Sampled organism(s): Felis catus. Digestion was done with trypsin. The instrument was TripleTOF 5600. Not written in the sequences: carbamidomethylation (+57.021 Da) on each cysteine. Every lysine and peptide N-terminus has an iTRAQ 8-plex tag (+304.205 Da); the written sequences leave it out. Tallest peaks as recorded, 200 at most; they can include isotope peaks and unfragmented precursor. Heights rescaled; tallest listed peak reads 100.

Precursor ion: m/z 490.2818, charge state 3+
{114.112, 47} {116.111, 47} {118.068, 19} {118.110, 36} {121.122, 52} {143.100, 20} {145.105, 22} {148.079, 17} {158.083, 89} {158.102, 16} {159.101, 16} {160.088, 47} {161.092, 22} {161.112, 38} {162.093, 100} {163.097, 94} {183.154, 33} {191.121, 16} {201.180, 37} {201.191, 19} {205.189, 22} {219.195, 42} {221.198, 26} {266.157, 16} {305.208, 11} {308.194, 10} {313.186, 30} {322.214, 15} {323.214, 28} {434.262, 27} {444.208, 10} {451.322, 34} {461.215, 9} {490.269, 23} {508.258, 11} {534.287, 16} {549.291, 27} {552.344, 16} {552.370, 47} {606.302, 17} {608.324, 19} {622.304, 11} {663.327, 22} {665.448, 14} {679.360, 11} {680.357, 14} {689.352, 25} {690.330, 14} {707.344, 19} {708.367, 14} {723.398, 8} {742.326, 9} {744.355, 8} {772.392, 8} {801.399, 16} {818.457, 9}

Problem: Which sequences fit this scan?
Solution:
- EDGTPITK (0.99)

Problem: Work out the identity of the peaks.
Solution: 114.11: reporter ion, 116.11: reporter ion, 118.11: reporter ion, 121.12: reporter ion, 434.26: b1, 451.32: y1, 549.29: b2, 552.37: y2, 606.30: b3, 665.45: y3, 679.36: a4, 689.35: b4-H2O, 707.34: b4

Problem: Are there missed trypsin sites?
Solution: None were missed.